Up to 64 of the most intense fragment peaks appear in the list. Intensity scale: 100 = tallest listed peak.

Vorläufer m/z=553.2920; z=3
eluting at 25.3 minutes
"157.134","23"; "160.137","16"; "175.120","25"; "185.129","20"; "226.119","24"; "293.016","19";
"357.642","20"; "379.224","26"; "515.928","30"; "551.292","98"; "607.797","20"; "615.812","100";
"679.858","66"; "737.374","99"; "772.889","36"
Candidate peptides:
1. LADKESQEQGLRQR (confidence 0.99)
Mods: none
Chemical formula: C67H116N24O25
Error: -0.1 ppm
Bond coverage: 7 of 13
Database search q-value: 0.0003
From protein: Huntingtin-interacting protein 1-related protein (HIP1R, A0A5F5Q0P5)
Protein positions: 614-627
Protein's organism: Equus caballus
Neutral mass: 1656.854 Da
Stretches of unproven order: S6-E8, Q9-Q13
Matched peaks: 157.134 [a2], 175.120 [y1], 185.129 [b2], 379.224 [y6++], 551.292 [y9++], 615.812 [y10++], 679.858 [y11++], 737.374 [y12++], 772.889 [y13++]

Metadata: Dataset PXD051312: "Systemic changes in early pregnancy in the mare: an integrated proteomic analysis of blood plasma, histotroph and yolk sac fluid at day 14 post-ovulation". The sample was obtained from Equus caballus. Plasma lysed in Na2CO3 with inhibitors, sonicated, urea/thiourea denatured, reduced (DTT), alkylated (iodoacetamide), Lys-C/trypsin digested, lipids precipitated with formic acid, desalted; processed in batches of 12; LC-MS/MS on Orbitrap (Exactive Plus / Exploris 480). The sample was digested using trypsin. The fragments were produced by HCD.